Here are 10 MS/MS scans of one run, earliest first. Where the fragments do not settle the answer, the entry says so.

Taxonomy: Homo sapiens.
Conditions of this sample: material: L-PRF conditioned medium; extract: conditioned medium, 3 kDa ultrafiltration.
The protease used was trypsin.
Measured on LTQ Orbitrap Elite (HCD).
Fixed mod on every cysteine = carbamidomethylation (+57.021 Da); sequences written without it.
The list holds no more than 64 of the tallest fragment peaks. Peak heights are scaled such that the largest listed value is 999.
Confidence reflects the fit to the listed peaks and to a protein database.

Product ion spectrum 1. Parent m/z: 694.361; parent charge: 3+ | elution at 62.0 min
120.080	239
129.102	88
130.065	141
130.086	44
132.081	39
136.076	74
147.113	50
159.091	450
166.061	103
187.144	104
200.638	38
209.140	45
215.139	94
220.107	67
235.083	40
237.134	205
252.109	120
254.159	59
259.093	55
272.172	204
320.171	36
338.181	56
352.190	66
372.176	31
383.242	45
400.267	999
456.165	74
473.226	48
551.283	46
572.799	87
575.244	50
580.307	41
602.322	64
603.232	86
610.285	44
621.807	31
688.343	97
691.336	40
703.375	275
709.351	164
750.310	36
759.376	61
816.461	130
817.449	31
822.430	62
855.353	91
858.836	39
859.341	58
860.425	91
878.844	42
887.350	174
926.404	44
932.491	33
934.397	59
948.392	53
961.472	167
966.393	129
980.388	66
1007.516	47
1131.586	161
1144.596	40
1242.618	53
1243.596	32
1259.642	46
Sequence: VHTIEEIQGLTTAHEQFK (confident, 99%)
Monoisotopic mass: 2080.0589 Da; Explained intensity: 32%; Cleavages seen: 13 of 17
Peak labels: 120.08 imm F, 129.10 y1-H2O+, 130.09 y1-NH3+, 147.11 y1+, 209.14 a2+, 237.13 b2+, 320.17 b3-H2O+, 338.18 b3+, 372.18 internal-IEE, 473.23 internal-TIEE, 551.28 y4+, 580.31 b5+, 602.32 b11-H2O++, 621.81 y11-NH3++, 688.34 y5+, 691.34 b6-H2O+, 709.35 b6+, 759.38 y6+, 822.43 b7+, 860.43 y7+, 932.49 b8-H2O+, 961.47 y8+, 1007.52 b9+, 1131.59 y10+, 1242.62 y11-NH3+, 1259.64 y11+

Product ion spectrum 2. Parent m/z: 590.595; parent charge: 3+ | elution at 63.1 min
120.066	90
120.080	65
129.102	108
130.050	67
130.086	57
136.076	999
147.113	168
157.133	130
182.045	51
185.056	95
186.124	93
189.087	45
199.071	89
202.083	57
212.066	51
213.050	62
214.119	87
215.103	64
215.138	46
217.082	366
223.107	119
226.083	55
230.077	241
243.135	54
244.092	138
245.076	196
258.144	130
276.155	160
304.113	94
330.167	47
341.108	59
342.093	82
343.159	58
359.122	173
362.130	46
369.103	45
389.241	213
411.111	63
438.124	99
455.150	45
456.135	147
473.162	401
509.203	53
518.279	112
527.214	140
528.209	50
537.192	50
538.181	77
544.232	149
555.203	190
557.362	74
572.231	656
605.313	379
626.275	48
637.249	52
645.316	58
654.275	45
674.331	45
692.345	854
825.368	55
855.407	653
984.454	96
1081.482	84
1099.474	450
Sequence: DNENVVN[Deamidated]EYSSELEK (confident, 98%)
Monoisotopic mass: 1768.7639 Da; Explained intensity: 84%; Cleavages seen: 13 of 14
Peak labels: 129.10 y1-H2O+, 130.09 y1-NH3+, 136.08 imm Y, 147.11 y1+, 186.12 internal-NV-CO, 189.09 internal-SE-CO, 199.07 internal-SE-H2O, 202.08 a2+, 212.07 b2-H2O+, 213.05 b2-NH3+, 214.12 internal-NV, 215.10 internal-VN[Deamidated], 215.14 internal-EL-CO, 217.08 internal-SE, 226.08 internal-NE-H2O, 230.08 b2+, 243.14 internal-EL, 244.09 internal-NE, 245.08 internal-N[Deamidated]E, 258.14 y2-H2O+, 276.16 y2+, 304.11 internal-SSE, 330.17 internal-SEL, 341.11 b3-H2O+, 342.09 b3-NH3+, 343.16 internal-ENV, 359.12 b3+, 389.24 y3+, 455.15 b4-H2O+, 456.14 b4-NH3+, 473.16 b4+, 518.28 y4+, 544.23 a5+, 555.20 b5-NH3+, 572.23 b5+, 605.31 y5+, 654.28 b6-NH3+, 674.33 y6-H2O+, 692.35 y6+, 855.41 y7+, 984.45 y8+, 1099.47 y9+

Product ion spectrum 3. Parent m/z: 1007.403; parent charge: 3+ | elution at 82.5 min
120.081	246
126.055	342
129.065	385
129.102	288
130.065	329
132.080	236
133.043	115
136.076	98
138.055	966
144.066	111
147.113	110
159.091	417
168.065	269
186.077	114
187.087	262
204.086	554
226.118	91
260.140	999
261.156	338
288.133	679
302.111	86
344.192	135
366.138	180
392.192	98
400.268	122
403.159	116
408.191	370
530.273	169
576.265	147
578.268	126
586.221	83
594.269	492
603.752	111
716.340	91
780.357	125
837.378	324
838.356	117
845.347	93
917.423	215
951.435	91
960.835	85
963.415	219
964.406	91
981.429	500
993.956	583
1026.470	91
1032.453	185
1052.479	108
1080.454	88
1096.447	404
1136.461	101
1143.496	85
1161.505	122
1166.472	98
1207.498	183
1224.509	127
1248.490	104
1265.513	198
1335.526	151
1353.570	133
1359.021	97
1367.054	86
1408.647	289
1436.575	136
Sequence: TWDNDNDKFEGNCAEQDGSGWWM[Oxidation]NK (probable, 95%)
Monoisotopic mass: 3019.1773 Da; Explained intensity: 56%; Cleavages seen: 16 of 24
Peak labels: 120.08 imm F, 129.10 y1-H2O+, 133.04 imm C(cam), 147.11 y1+, 159.09 imm W, 260.14 a2+, 261.16 y2+, 288.13 b2+, 344.19 y3-CH4SO+, 403.16 b3+, 408.19 y3+, 530.27 y4-CH4SO+, 576.27 y4-H2O+, 594.27 y4+, 603.75 y10-H2O++, 780.36 y5+, 837.38 y6+, 917.42 y8-CH4SO+, 963.42 y8-H2O+, 964.41 y8-NH3+, 981.43 y8+, 1032.45 y9-CH4SO+, 1080.45 y18++, 1096.45 y9+, 1136.46 b9+, 1207.50 y10-NH3+, 1224.51 y10+, 1248.49 b10-NH3+, 1265.51 b10+, 1335.53 y11-H2O+, 1353.57 y11+, 1367.05 y23++, 1436.58 b12+

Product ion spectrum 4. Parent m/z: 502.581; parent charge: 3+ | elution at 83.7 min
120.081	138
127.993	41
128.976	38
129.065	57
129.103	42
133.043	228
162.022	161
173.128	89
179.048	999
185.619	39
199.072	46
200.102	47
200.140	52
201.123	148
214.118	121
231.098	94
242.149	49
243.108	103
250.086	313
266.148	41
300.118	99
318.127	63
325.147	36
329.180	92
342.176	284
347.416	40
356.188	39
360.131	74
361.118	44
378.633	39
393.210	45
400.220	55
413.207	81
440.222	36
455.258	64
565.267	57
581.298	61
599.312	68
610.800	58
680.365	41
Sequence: VNQIGSVTESIQAC (possible, 45%) / VNQIGSVTESLQAC (possible, 45%)
Mass alone cannot separate the I and L versions.
Peak labels for the first candidate: 133.04 imm C(cam), 173.13 internal-VT-CO, 179.05 y1+, 200.10 internal-QA, 201.12 internal-VT, 214.12 b2+, 231.10 internal-TE, 242.15 internal-QI, 243.11 internal-NQ, 250.09 y2+, 300.12 internal-TES-H2O, 318.13 internal-TES, 325.15 b3-NH3+, 329.18 internal-SIQ, 342.18 b3+, 360.13 y3-H2O+, 361.12 y3-NH3+, 400.22 internal-SIQA, 455.26 b4+, 581.30 b6-H2O+, 599.31 b6+, 680.37 b7-H2O+

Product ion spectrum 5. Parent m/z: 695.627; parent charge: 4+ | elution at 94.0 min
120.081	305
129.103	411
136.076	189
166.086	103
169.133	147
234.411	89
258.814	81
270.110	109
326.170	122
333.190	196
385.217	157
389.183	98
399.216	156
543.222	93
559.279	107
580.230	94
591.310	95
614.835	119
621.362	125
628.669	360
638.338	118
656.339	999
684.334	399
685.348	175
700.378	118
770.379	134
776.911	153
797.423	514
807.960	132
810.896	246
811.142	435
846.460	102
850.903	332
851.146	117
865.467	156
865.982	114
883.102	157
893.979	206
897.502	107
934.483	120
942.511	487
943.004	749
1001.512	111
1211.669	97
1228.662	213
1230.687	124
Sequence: M[Oxidation]KPVPDLVPGN[Deamidated]FKSQLQKVPPEWK (likely, 75%) / M[Oxidation]KPVPDLVPGNFKSQLQ[Deamidated]KVPPEWK (unlikely, 5%) / M[Oxidation]KPVPDLVPGNFKSQ[Deamidated]LQKVPPEWK (unlikely, 5%)
Positional isomers that this scan does not fully resolve.
Peak labels for the first candidate: 120.08 imm F, 129.10 y1-H2O+, 270.11 internal-PGN[Deamidated], 326.17 internal-PDL, 333.19 y2+, 399.22 b7++, 559.28 y4+, 621.36 internal-PVPDLV, 628.67 y16+++, 638.34 y5-H2O+, 656.34 y5+, 684.33 b6+, 797.42 b7+, 807.96 y13++, 865.47 y14++, 893.98 y15++, 942.51 y16++

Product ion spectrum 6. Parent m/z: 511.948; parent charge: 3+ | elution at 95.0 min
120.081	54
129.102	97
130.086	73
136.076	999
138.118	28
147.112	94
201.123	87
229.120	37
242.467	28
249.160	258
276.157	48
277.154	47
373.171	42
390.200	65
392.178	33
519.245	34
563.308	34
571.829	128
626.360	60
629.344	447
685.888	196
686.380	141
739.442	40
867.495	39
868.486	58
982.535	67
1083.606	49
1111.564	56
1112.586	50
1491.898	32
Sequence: YLDLQRILENEK (confident, 99%)
Monoisotopic mass: 1532.8199 Da; Explained intensity: 79%; Cleavages seen: 7 of 11
Peak labels: 129.10 y1-H2O+, 130.09 y1-NH3+, 136.08 imm Y, 147.11 y1+, 201.12 internal-LD-CO, 229.12 internal-LD, 249.16 a2+, 276.16 y2+, 277.15 b2+, 373.17 y3-NH3+, 390.20 y3+, 392.18 b3+, 519.25 y4+, 563.31 y9-NH3++, 571.83 y9++, 629.34 y10++, 685.89 y11++

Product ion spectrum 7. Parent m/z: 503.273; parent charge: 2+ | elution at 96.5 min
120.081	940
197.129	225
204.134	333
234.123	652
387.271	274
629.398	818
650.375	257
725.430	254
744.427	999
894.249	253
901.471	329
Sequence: NFDEILRV (probable, 85%) / something else (unlikely, 15%)
Monoisotopic mass: 1004.5291 Da; Explained intensity: 69%; Cleavages seen: 3 of 7
Peak labels: 120.08 imm F, 234.12 a2+, 387.27 y3+, 629.40 y5+, 744.43 y6+

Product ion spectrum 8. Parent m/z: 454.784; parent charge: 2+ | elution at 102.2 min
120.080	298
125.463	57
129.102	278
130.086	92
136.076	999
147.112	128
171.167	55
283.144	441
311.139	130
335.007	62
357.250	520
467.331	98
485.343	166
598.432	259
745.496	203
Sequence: YFIKPLK (confident, 99%)
Monoisotopic mass: 907.5531 Da; Explained intensity: 95%; Cleavages seen: 5 of 6
Peak labels: 120.08 imm F, 129.10 y1-H2O+, 130.09 y1-NH3+, 136.08 imm Y, 147.11 y1+, 283.14 a2+, 311.14 b2+, 357.25 y3+, 467.33 y4-H2O+, 485.34 y4+, 598.43 y5+, 745.50 y6+

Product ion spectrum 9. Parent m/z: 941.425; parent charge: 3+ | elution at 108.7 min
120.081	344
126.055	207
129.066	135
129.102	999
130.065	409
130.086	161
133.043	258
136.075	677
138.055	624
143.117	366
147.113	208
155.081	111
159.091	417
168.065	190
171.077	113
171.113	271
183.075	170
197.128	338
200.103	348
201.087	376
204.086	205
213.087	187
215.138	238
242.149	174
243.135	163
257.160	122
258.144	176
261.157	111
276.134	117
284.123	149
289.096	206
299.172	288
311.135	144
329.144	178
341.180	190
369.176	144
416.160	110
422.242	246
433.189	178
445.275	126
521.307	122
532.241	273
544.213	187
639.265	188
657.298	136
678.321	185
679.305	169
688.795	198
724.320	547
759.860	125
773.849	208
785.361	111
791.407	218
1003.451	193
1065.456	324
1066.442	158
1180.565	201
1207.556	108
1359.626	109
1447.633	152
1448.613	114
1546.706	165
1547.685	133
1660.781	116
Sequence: APDAGGCLHADPDLGVLCPTGCQLQEA (probable, 90%)
Monoisotopic mass: 2821.2469 Da; Explained intensity: 20%; Cleavages seen: 7 of 26
Peak labels: 133.04 imm C(cam), 201.09 y2-H2O+, 284.12 b3+, 329.14 y3-H2O+, 639.27 b13++, 724.32 b15++, 773.85 b16++, 1003.45 y9+, 1065.46 b11+, 1447.63 b15+, 1546.71 b16+, 1660.78 y15+

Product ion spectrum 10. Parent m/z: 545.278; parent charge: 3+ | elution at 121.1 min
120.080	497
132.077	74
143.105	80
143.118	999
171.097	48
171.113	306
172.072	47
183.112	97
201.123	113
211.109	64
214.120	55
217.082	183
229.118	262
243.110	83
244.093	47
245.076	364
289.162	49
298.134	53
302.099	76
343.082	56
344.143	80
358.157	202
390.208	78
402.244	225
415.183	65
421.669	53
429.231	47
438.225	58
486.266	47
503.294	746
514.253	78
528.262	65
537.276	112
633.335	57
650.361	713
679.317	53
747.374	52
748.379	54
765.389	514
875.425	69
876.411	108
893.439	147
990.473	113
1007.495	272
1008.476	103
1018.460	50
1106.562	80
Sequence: GLIDEVNQDFTNRI (confident, 99%)
Monoisotopic mass: 1632.8107 Da; Explained intensity: 80%; Cleavages seen: 8 of 13
Peak labels: 120.08 imm F, 143.12 a2+, 171.11 b2+, 201.12 internal-ID-CO, 214.12 internal-VN, 217.08 internal-DE-CO, 229.12 internal-ID, 243.11 internal-NQ, 244.09 internal-QD, 245.08 internal-DE, 344.14 internal-DEV, 402.24 y3+, 438.23 y7-H2O++, 486.27 y4-NH3+, 503.29 y4+, 528.26 b5+, 633.34 y5-NH3+, 650.36 y5+, 747.37 y6-H2O+, 765.39 y6+, 875.43 y7-H2O+, 876.41 y7-NH3+, 893.44 y7+, 990.47 y8-NH3+, 1007.50 y8+, 1106.56 y9+